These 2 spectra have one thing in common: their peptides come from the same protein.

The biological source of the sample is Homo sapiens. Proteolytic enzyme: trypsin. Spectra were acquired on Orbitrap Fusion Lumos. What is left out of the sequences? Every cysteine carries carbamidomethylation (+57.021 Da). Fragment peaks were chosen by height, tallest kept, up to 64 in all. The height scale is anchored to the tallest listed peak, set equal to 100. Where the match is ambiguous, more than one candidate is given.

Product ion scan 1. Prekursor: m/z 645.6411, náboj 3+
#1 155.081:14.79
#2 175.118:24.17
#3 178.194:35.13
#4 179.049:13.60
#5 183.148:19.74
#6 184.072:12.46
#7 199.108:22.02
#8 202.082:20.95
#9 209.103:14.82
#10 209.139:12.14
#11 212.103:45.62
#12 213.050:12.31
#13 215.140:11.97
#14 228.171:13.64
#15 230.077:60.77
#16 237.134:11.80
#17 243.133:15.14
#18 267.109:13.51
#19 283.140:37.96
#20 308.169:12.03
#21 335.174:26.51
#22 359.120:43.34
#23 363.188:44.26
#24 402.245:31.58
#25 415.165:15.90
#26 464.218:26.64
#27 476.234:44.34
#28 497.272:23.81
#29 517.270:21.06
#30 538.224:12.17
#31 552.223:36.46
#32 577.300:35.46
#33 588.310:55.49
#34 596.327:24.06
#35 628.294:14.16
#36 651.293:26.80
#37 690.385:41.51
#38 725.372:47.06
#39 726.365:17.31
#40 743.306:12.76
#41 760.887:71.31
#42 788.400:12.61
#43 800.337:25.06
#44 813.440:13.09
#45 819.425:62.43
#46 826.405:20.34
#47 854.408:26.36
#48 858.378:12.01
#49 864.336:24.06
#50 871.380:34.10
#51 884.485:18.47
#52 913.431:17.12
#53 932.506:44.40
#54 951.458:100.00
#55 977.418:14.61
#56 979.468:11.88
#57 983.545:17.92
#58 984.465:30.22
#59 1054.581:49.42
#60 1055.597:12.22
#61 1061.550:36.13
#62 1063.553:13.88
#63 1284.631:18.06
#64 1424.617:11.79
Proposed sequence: PGMEHVYGIPEHADNLR
ID confidence: high
Fragment annotation:
| m/z | ion |
|---|---|
| 155.081 | b2 |
| 175.118 | y1 |
| 363.188 | y6 2+ |
| 402.245 | y3 |
| 415.165 | b4 |
| 476.234 | y8 2+ |
| 517.270 | y4 |
| 552.223 | b5 |
| 588.310 | y5 |
| 651.293 | b6 |
| 725.372 | y6 |
| 760.887 | y13 2+ |
| 854.408 | y7 |
| 871.380 | b8 |
| 951.458 | y8 |
| 984.465 | b9 |
| 1284.631 | y11 |

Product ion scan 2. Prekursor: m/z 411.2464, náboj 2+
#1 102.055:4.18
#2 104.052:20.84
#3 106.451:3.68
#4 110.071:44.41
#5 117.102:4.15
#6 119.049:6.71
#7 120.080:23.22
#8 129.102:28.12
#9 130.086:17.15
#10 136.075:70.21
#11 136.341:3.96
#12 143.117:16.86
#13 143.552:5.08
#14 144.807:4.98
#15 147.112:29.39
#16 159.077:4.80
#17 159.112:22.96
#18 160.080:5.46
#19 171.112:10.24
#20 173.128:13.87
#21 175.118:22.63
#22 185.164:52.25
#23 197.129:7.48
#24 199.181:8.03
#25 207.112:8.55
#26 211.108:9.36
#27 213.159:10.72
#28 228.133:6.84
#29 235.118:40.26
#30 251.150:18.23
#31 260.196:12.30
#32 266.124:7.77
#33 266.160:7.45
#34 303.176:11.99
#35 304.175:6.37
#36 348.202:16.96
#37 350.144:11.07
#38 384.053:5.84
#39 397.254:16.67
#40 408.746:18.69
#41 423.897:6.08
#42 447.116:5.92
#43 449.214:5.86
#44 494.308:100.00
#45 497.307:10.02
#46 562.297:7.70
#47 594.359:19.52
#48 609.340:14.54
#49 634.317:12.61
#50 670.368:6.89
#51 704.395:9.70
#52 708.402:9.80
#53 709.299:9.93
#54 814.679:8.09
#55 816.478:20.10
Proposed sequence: IVDPHIK
ID confidence: high
Fragment annotation:
| m/z | ion |
|---|---|
| 110.071 | imm(H) |
| 129.102 | y1-H2O |
| 130.086 | y1-NH3 |
| 147.112 | y1 |
| 185.164 | a2 |
| 213.159 | b2 |
| 260.196 | y2 |
| 348.202 | int PHI |
| 350.144 | int DPH |
| 397.254 | y3 |
| 449.214 | int VDPH |
| 494.308 | y4 |
| 562.297 | b5 |
| 609.340 | y5 |
| 708.402 | y6 |

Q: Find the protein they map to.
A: Neutral alpha-glucosidase AB (GANAB, Q14697).

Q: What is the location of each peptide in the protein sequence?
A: PGMEHVYGIPEHADNLR (251-267), IVDPHIK (466-472).

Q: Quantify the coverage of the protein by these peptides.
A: They cover 3% of the protein, 24 of its 944 residues.